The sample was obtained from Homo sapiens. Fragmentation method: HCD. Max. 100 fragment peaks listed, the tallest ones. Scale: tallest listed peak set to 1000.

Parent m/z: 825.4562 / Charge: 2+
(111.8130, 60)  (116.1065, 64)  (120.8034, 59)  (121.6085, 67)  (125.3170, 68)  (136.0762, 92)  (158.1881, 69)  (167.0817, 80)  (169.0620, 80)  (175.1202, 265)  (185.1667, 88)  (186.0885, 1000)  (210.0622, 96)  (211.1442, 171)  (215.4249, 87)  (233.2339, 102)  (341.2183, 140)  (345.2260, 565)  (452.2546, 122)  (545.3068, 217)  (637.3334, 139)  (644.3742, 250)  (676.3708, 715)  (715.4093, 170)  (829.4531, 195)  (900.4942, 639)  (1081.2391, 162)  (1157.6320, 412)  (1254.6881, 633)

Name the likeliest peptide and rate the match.
ANLPPSGLANAVAEGIR - almost certain

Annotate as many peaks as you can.
169.0620: b2-NH3
175.1202: y1
186.0885: b2
211.1442: internal-LP
345.2260: y3
452.2546: internal-PPSGL
545.3068: y5
637.3334: b7
644.3742: y6
676.3708: y14++
715.4093: y7
829.4531: y8
900.4942: y9
1157.6320: y12
1254.6881: y13

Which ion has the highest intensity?
The m/z 186.0885 peak is b2, meaning the first 2 residues (AN), charge 1+.